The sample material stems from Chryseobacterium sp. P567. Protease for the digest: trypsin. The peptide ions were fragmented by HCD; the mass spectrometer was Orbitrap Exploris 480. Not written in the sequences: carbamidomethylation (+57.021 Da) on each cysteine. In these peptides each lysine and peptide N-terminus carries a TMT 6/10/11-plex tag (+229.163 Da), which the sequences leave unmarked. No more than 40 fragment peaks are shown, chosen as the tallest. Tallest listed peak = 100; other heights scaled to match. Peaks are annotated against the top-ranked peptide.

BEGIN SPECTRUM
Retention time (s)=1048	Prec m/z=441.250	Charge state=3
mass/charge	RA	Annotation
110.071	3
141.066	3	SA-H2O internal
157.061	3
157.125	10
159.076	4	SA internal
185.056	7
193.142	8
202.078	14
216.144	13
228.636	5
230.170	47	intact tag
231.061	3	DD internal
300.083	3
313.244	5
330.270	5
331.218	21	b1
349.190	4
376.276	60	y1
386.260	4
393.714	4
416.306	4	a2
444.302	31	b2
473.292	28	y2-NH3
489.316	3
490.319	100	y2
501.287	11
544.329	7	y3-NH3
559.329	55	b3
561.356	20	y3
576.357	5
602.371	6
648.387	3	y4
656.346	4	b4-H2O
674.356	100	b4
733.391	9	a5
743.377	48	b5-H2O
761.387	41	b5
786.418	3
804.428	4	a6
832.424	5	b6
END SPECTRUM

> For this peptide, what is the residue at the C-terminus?
K, that is, lysine.

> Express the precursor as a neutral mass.
1320.728 Da, calculated as (m/z − 1.00728) × 3.

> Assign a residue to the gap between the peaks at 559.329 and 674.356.
A residue mass of 115.027, that of aspartate (D), matches the observed gap of 115.027.

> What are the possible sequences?
TLDDSANK
Certainty: 0.99

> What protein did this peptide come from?
Adenylosuccinate lyase (EU348_03110, A0A411DIM8, Chryseobacterium indologenes), residues 321 to 328 (other genes whose proteins hold it: 4).

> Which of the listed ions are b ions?
b1, b2, b3, b4, b5 and b6.

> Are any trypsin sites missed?
The peptide contains none.

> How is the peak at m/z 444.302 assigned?
Ion: b2. m/z: 444.302. Corresponds to the first 2 residues (TL), charge 1+.